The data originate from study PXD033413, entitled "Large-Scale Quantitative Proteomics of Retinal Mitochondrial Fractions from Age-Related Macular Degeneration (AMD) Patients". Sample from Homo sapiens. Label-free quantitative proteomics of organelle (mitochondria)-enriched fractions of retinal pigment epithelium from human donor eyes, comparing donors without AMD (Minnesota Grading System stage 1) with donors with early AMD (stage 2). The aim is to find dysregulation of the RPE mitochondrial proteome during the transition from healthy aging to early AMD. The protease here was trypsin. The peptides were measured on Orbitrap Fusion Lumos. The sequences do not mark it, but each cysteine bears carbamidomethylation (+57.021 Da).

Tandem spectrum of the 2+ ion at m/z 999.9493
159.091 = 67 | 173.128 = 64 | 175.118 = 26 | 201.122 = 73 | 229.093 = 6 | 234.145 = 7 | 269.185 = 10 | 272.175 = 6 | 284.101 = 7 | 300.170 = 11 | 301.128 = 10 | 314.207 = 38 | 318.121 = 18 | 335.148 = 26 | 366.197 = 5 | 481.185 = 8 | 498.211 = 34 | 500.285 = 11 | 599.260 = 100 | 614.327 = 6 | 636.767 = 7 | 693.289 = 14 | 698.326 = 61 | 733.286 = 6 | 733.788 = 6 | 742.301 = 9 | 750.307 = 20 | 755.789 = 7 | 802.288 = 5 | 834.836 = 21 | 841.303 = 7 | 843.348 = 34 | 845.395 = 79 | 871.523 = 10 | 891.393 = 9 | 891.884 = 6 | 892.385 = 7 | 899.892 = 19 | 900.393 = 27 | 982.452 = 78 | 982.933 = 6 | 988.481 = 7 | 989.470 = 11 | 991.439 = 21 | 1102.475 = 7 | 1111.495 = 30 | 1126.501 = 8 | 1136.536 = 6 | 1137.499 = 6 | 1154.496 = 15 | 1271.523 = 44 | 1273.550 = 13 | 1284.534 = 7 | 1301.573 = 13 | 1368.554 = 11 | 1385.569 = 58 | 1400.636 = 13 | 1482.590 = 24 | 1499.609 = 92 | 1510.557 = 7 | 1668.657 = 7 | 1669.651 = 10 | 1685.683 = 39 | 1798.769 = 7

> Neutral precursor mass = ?
That works out to 1997.884 Da: (m/z − 1.00728) × 2.

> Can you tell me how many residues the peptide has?
15 residues in total.

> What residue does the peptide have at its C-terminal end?
Arginine [R].

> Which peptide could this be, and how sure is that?
SLLWNNCEHFVTYCR
Assignment confidence: 99%
Competing matches: none close

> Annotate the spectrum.
immonium W: 159.091
a2: 173.128
y1: 175.118
b2: 201.122
internal NN: 229.093
internal LW-CO: 272.175
internal LW: 300.170
internal WN: 301.128
b3: 314.207
y2-NH3: 318.121
y2: 335.148
y3-NH3: 481.185
y3: 498.211
b4: 500.285
y4: 599.260
b5: 614.327
y10^2: 693.289
y5: 698.326
y11^2: 750.307
y12-NH3^2: 834.836
y12^2: 843.348
y6: 845.395
y13^2: 899.892
y13^2+i: 900.393
y7: 982.452
parent-NH3^2: 991.439
y8: 1111.495
a9: 1126.501
b9: 1154.496
y9: 1271.523
b10-NH3: 1284.534
b10: 1301.573
y10: 1385.569
b11: 1400.636
y11-NH3: 1482.590
y11: 1499.609
y12-NH3: 1668.657
y12-NH3+i: 1669.651
y12: 1685.683
y13: 1798.769

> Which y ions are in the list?
y1, y2, y3, y4, y5, y6, y7, y8, y9, y10, y11, y12 and y13.

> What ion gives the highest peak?
That peak, m/z 599.260, is y4: the last 4 residues (TYCR), charge 1+.

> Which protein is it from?
Lecithin retinol acyltransferase (LRAT, O95237), residues 155 to 169.

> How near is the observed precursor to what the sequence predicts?
Compared with the calculated m/z (999.9511), the error amounts to -1.8 ppm.